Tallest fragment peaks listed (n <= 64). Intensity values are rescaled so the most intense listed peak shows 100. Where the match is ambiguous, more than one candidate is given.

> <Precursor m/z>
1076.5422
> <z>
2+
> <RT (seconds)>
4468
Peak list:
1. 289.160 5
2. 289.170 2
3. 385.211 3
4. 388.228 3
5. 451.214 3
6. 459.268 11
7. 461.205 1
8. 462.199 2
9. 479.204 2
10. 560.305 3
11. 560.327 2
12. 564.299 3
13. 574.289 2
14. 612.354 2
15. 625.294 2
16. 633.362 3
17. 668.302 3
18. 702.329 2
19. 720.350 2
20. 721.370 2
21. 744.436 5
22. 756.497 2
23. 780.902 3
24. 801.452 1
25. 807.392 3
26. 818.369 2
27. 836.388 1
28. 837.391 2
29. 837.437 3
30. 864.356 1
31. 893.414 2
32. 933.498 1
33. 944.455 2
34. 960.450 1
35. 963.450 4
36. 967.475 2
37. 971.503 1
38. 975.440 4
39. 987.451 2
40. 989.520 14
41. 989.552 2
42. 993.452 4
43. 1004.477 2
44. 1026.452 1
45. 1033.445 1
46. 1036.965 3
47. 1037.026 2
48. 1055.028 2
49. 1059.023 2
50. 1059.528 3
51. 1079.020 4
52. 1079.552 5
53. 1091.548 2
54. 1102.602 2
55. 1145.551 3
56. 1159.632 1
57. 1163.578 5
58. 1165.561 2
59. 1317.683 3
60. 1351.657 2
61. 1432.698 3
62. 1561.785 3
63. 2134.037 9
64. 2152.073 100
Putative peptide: YDTVLQDGTGIGMGLATAVNR - high
Modifications: none
Formula: C91H150N26O32S
Error: +3.2 ppm
Share of listed intensity explained: 65%
Cleavages seen: 13 of 20
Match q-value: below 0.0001
Order not shown by the fragments: Y1-V4, G8-T9, G12-M13, L15-A16, N20-R21
Fragment ions: 289.160 = y2, 388.228 = y3, 459.268 = y4, 461.205 = b4-H2O, 560.305 = y5, 574.289 = b5-H2O, 720.350 = b6, 744.436 = y7, 780.902 = y16++, 801.452 = y8, 818.369 = b7-NH3, 837.437 = y17++, 971.503 = y10-H2O, 975.440 = b9-H2O, 989.520 = y10, 993.452 = b9, 1033.445 = b10-NH3, 1102.602 = y11, 1145.551 = b11-H2O, 1159.632 = y12, 1163.578 = b11, 1317.683 = y14, 1432.698 = y15, 2152.073 = precursor

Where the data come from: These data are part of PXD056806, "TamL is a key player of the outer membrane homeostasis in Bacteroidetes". Organism(s): Flavobacterium johnsoniae. Conditions of this sample: medium: CYE medium. Digestion enzyme: trypsin. Instrument for these spectra: timsTOF Pro.